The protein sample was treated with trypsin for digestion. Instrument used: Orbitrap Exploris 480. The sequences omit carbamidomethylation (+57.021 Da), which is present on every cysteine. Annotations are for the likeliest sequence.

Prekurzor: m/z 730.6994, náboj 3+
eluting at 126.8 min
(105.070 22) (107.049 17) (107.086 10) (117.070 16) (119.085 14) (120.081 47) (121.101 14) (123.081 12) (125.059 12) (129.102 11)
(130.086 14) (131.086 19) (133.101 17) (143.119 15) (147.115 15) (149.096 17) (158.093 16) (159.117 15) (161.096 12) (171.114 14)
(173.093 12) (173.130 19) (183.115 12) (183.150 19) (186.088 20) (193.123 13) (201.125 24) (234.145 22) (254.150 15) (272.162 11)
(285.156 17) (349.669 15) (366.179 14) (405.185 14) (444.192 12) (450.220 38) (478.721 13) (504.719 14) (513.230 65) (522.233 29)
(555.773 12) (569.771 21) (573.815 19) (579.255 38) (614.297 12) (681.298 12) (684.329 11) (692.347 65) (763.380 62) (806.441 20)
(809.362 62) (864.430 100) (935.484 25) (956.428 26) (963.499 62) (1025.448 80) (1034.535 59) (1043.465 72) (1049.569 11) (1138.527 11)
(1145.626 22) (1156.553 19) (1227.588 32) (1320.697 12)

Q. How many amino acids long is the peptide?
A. Length: 20 residues.

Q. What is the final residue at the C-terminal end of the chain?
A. Lysine, i.e. K.

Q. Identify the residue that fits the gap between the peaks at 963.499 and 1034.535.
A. The difference is 71.036, which corresponds to alanine (A), residue mass 71.037.

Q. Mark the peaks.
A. 147.115 y1 +K | 234.145 y2 +S | 450.220 y4 +SE | 579.255 y5 +E | 692.347 y6 +L | 763.380 y7 +A | 864.430 y8 +T | 963.499 y9 +V | 1034.535 y10 +A | 366.179 b3 +DLH | 681.298 b6 +PM[Oxidation]A | 809.362 b7 +Q | 405.185 b7++ | 956.428 b8 +F | 478.721 b8++ | 1043.465 b9 +S | 522.233 b9++ | 1156.553 b10 +I | 1227.588 b11 +A | 614.297 b11++ | 129.102 y1-H2O | 130.086 y1-NH3 | 173.093 y3-H2O++ | 1025.448 b9-H2O | 513.230 b9-H2O++ | 1138.527 b10-H2O | 569.771 b10-H2O++ | 201.125 a2 | 143.119 int(AV-CO) | 171.114 int(AV) | 254.150 int(SIA-H2O) | 272.162 int(SIA) | 444.192 int(PM[Oxidation]AQ) | 120.081 imm(F)

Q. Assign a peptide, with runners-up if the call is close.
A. DLHPM[Oxidation]AQFSIAVTALESESK
Posterior probability: 99%
Lower-ranked matches: none

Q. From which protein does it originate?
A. Citrate synthase, mitochondrial (CIT1, P00890), residues 173 to 192 (other genes whose proteins hold it: 1).